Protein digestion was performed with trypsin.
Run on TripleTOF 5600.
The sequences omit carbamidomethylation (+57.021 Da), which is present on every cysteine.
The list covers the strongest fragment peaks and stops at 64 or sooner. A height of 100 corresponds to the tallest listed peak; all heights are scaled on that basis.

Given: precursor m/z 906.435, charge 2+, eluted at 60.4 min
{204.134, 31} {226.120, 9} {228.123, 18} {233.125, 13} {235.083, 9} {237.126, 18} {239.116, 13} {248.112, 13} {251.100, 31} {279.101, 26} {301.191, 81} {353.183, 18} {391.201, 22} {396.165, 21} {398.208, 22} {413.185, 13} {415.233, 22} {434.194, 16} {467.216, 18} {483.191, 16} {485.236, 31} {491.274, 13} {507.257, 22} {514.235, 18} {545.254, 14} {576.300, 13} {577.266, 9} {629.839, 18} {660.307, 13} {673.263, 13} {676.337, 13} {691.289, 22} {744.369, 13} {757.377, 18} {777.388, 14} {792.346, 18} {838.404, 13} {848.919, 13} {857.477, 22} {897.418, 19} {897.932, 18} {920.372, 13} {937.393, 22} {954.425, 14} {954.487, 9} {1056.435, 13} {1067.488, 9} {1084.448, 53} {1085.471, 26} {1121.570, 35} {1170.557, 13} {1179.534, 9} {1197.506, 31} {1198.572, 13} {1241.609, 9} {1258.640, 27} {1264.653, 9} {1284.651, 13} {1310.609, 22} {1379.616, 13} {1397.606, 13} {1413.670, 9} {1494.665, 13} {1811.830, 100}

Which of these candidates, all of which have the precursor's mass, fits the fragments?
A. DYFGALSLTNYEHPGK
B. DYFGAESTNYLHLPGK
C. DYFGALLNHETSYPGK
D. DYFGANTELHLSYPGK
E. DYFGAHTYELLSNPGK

(E)

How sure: 99%
Peak identities: {"y2": 204.13, "y3": 301.19, "y4": 415.23, "y8": 857.48, "y10": 1121.57, "y11": 1258.64, "y11^2": 629.84, "y15^2": 848.92, "b2": 279.10, "b4": 483.19, "b6": 691.29, "b7": 792.35, "b9": 1084.45, "b10": 1197.51, "b11": 1310.61, "y4-17": 398.21, "y5-17": 485.24, "y11-17": 1241.61, "b6-18": 673.26, "b8-18": 937.39, "b10-18": 1179.53, "b12-18": 1379.62, "b13-17": 1494.67, "a2": 251.10, "prec-18^2": 897.42, "prec-17^2": 897.93, "internal HT": 239.12}